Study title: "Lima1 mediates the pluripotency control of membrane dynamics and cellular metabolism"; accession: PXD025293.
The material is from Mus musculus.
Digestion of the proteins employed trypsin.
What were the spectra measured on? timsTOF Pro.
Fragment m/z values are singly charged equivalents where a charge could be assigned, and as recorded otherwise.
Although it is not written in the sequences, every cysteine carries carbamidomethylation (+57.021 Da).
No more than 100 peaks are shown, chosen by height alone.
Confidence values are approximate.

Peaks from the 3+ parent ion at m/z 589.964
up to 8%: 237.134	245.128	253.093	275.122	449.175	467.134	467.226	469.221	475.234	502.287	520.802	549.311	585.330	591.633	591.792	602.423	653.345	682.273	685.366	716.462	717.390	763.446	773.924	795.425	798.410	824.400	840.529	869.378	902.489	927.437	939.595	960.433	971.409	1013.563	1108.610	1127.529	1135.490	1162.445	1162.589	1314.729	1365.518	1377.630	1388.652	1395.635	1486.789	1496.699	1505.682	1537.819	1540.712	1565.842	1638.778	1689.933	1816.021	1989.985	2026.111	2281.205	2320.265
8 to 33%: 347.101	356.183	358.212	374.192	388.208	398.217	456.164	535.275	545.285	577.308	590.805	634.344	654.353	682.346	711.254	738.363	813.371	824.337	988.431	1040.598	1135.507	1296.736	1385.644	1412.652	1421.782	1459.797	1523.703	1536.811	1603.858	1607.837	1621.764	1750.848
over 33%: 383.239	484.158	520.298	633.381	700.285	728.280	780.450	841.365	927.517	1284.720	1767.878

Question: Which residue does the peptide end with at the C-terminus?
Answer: Lysine (K).

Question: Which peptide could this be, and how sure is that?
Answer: CADHPFLFFIHHVK [0.99]

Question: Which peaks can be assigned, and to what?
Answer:
* 237.134 = internal HV
* 245.128 = internal PF
* 253.093 = internal DH
* 275.122 = internal HH
* 347.101 = b(3)
* 358.212 = internal PFL
* 374.192 = internal HHV
* 383.239 = y(3)
* 388.208 = internal IHH
* 398.217 = internal FIH
* 456.164 = a(4)
* 484.158 = b(4)
* 502.287 = y(4)-18
* 520.298 = y(4)
* 535.275 = internal FIHH
* 545.285 = internal FFIH
* 633.381 = y(5)
* 700.285 = a(6)
* 728.280 = b(6)
* 780.450 = y(6)
* 795.425 = y(13)-18^2
* 813.371 = a(7)
* 841.365 = b(7)
* 927.517 = y(7)
* 960.433 = a(8)
* 988.431 = b(8)
* 1040.598 = y(8)
* 1135.507 = b(9)
* 1284.720 = y(10)
* 1385.644 = b(11)
* 1421.782 = y(11)
* 1536.811 = y(12)
* 1537.819 = y(12) isotope
* 1607.837 = y(13)
* 1621.764 = b(13)
* 1767.878 = precursor

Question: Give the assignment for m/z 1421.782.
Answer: Ion y(11) is the peak at m/z 1421.782: the last 11 residues (HPFLFFIHHVK), charge 1+.

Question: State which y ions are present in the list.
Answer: y3, y4, y5, y6, y7, y8, y10, y11, y12 and y13.

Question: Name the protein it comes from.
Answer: Serpin B6 (Serpinb6, Q60854), residues 352 to 365; it is shared, with other genes numbering 1.